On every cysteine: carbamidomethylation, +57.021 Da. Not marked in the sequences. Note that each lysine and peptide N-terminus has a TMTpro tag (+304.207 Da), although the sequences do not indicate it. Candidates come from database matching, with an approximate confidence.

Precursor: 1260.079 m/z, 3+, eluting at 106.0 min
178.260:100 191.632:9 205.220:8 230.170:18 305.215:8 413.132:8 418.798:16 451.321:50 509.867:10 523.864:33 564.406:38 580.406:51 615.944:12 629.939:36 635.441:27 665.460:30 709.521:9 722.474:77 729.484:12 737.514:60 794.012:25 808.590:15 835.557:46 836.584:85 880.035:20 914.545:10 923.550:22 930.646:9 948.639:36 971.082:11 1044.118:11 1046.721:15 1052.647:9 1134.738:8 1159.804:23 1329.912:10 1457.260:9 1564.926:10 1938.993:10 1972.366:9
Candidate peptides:
* KVPILVAQEGDSLQQLNDSSVIISALK (prob. 0.99)
PTMs: only the fixed ones
Elemental formula: C150[13C]21H292N36[15N]6O51
Calculated mass: 3777.2073 Da
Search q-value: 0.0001
Species: Mus musculus
Precursor neutral mass: 3777.215 Da
Marked peaks: 451.321 = y(1); 564.406 = y(2); 635.441 = y(3); 722.474 = y(4); 835.557 = y(5); 948.639 = y(6); 1134.738 = y(8); 737.514 = b(1); 836.584 = b(2); 418.798 = b(2)^2; 1046.721 = b(4); 523.864 = b(4)^2; 1159.804 = b(5); 580.406 = b(5)^2; 629.939 = b(6)^2; 1329.912 = b(7); 665.460 = b(7)^2; 729.484 = b(8)^2; 794.012 = b(9)^2; 880.035 = b(11)^2; 923.550 = b(12)^2; 1044.118 = b(14)^2; 914.545 = b(12)-H2O^2; 971.082 = b(13)-H2O^2; 709.521 = a(1); 808.590 = a(2); 305.215 = cleaved tag

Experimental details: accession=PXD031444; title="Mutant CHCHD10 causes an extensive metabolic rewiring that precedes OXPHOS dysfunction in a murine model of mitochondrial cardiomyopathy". This one is from Mus musculus. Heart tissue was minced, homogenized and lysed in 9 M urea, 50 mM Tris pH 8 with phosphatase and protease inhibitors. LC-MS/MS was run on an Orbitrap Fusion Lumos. Recorded for this sample: material: heart. Proteolysis was carried out with trypsin. The measurements used Orbitrap Fusion Lumos as the mass spectrometer and HCD for fragmentation.